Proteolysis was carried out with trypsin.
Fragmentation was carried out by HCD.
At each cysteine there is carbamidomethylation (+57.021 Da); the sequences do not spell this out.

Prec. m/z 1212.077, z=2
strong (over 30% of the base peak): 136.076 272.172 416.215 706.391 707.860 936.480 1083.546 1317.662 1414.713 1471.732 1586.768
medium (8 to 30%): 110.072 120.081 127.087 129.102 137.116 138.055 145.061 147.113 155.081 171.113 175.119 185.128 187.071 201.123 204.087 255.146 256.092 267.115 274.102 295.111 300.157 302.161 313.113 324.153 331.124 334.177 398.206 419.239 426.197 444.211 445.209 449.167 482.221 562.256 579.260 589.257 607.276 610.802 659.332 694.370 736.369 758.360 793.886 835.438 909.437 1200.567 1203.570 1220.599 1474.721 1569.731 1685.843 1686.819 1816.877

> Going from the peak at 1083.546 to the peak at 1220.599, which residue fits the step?
It works out to 137.053, which fits histidine (H) (residue mass 137.059).

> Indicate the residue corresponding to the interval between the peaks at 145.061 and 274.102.
A difference of 129.041 is observed; it matches glutamate (E), residue mass 129.043.

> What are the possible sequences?
GSEGLYMVN[+0.9840]GPPHFTESTVFPR
Probability correct: 99%

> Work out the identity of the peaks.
[(175.119, "y1 +R"), (272.172, "y2 +P"), (419.239, "y3 +F"), (706.391, "y6 +STV"), (835.438, "y7 +E"), (936.480, "y8 +T"), (1083.546, "y9 +F"), (1220.599, "y10 +H"), (1317.662, "y11 +P"), (659.332, "y11(2+)"), (1414.713, "y12 +P"), (707.860, "y12(2+)"), (1471.732, "y13 +G"), (736.369, "y13(2+)"), (1586.768, "y14 +N[+0.9840]"), (793.886, "y14(2+)"), (1685.843, "y15 +V"), (1816.877, "y16 +M"), (145.061, "b2 +GS"), (274.102, "b3 +E"), (331.124, "b4 +G"), (444.211, "b5 +L"), (607.276, "b6 +Y"), (255.146, "y2-NH3"), (1569.731, "y14-NH3"), (256.092, "b3-H2O"), (313.113, "b4-H2O"), (426.197, "b5-H2O"), (589.257, "b6-H2O"), (416.215, "a5"), (1203.570, "precursor-NH3(2+)"), (127.087, "int GP-CO"), (155.081, "int GP"), (171.113, "int GL"), (187.071, "int EG"), (201.123, "int TV"), (267.115, "int YM-CO"), (295.111, "int YM"), (300.157, "int EGL"), (334.177, "int GLY"), (110.072, "immonium H"), (120.081, "immonium F"), (136.076, "immonium Y")]

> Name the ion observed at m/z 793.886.
The ion y14(2+) accounts for m/z 793.886: the last 14 residues (NGPPHFTESTVFPR), charge 2+.

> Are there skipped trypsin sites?
No.

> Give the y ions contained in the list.
y1, y2, y3, y6, y7, y8, y9, y10, y11, y12, y13, y14, y15 and y16.

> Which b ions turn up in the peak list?
b2, b3, b4, b5 and b6.